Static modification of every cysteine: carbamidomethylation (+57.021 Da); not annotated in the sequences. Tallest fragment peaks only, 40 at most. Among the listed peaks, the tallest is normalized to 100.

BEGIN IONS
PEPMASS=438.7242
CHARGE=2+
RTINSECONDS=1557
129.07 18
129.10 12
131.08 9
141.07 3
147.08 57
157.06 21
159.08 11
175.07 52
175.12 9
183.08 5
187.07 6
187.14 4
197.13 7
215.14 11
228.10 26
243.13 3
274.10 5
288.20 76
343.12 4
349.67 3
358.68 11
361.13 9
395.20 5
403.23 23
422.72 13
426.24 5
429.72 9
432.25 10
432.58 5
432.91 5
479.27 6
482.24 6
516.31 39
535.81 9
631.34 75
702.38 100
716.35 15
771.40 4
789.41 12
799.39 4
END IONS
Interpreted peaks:
175.12	y1 +R
288.20	y2 +L
403.23	y3 +D
516.31	y4 +L
631.34	y5 +D
702.38	y6 +A
789.41	y7 +S
395.20	y7++
175.07	b2 +SS
361.13	b4 +AD
771.40	y7-H2O
157.06	b2-H2O
228.10	b3-H2O
343.12	b4-H2O
147.08	a2
429.72	precursor-H2O++
131.08	internal-SA-CO
141.07	internal-SA-H2O
159.08	internal-SA
187.07	internal-AD
274.10	internal-SAD
Peptide candidates:
  SSADLDLR [secure]
Formula: C35H61N11O15
Calculated mass: 875.4349 Da
Matched intensity: 78%
Bond coverage: 7 of 7
Stretches of unproven order: none

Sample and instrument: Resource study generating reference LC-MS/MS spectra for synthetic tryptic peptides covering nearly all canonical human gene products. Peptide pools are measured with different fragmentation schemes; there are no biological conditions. Conditions of this sample: run type: standard. How were the ions fragmented? By HCD. The sample consists of synthetic peptides.